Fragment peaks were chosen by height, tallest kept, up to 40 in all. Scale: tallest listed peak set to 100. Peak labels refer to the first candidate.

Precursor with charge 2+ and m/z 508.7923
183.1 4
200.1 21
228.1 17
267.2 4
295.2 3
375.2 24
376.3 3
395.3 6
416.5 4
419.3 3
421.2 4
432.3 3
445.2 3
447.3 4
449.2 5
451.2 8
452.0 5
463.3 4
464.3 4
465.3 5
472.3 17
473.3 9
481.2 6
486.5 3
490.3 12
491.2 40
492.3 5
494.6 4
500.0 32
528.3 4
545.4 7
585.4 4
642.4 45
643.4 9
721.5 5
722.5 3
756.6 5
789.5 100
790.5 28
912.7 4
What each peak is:
200.1: a2
228.1: b2
375.2: b3 or y3
395.3: y7^2+
432.3: b4
472.3: y4
500.0: prec-H2O^2+
528.3: b5-NH3
545.4: b5
585.4: y5
642.4: y6
643.4: y6 13C
789.5: y7
790.5: y7 13C
Suggested sequence: NLFGLPLDK
Confidence in the match: high
Could also be: none found
PTMs: none
Calculated mass: 1015.5702 Da
Share of listed intensity explained: 67%
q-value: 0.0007
Residues the ladder does not order: N1-L2, P6-K9

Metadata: Experimental condition: run type: fraction series; organism: Methanosaeta and Candidatus Velamenicoccus archaeovorus (enrichment culture); material: cells; medium: methanogenic medium with limonene as carbon source; extract: 10 000 S pellet (10kS cells); fraction: gel slice 01. Proteolysis was carried out with trypsin. Spectra were recorded on LTQ Orbitrap Velos using CID fragmentation. Fragments were measured at unit resolution, so match them within 0.5 m/z.